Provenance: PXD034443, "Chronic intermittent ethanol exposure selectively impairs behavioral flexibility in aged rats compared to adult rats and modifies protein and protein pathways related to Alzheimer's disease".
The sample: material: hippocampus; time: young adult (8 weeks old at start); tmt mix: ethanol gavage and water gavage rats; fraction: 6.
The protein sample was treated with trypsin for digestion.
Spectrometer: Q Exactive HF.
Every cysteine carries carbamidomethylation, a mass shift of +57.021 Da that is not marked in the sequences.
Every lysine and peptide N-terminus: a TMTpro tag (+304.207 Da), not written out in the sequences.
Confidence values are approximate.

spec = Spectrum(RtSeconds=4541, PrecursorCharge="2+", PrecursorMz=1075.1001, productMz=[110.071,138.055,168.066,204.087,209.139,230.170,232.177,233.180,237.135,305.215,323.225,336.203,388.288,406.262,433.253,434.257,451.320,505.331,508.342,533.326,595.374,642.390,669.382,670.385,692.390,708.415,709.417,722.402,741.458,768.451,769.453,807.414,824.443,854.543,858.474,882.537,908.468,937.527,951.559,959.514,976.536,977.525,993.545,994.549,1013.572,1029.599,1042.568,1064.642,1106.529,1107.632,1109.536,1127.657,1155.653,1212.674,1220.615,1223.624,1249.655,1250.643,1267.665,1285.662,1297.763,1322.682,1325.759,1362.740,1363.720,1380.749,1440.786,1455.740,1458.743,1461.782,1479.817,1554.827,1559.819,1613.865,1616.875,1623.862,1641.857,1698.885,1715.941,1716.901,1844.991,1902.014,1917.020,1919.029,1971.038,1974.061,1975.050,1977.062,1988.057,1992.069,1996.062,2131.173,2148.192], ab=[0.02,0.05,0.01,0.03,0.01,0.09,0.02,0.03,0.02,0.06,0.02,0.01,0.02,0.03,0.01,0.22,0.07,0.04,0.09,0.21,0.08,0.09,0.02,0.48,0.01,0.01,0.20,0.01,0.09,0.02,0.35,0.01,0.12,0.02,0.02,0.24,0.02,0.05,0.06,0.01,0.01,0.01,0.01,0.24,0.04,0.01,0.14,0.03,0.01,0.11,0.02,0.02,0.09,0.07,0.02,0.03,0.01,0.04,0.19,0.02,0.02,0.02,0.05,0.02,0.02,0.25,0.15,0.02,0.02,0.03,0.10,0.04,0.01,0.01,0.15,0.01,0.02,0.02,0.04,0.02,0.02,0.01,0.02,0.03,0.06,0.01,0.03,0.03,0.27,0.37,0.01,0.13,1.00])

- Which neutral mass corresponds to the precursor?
  2148.186 Da, the result of (m/z minus 1.00728) times 2.

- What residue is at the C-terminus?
  Lysine, symbol K.

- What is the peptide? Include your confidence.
  EVHVLCLGLDNSGK
ID confidence: high, 99%

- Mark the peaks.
  110.071 [imm(H)], 209.139 [int(VH-CO)], 237.135 [int(VH)], 305.215 [tag ion], 336.203 [int(VHV)], 406.262 [a1], 434.257 [b1], 451.320 [y1], 505.331 [a2], 508.342 [y2], 533.326 [b2], 595.374 [y3], 642.390 [a3], 670.385 [b3], 692.390 [y4-NH3], 709.417 [y4], 741.458 [a4], 769.453 [b4], 807.414 [y5-NH3], 824.443 [y5], 854.543 [a5], 858.474 [y13^2+], 882.537 [b5], 937.527 [y6], 976.536 [y7-H2O], 977.525 [y7-NH3], 994.549 [y7], 1042.568 [b6], 1107.632 [y8], 1127.657 [a7], 1155.653 [b7], 1212.674 [b8], 1249.655 [y9-H2O], 1250.643 [y9-NH3], 1267.665 [y9], 1297.763 [a9], 1325.759 [b9], 1362.740 [y10-H2O], 1363.720 [y10-NH3], 1380.749 [y10], 1440.786 [b10], 1479.817 [y11], 1554.827 [b11], 1613.865 [a12], 1616.875 [y12], 1623.862 [b12-H2O], 1641.857 [b12], 1698.885 [b13], 1715.941 [y13]

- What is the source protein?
  ADP-ribosylation factor-like protein 6 (Arl6, A0ABK0LT77), residues 17 to 30.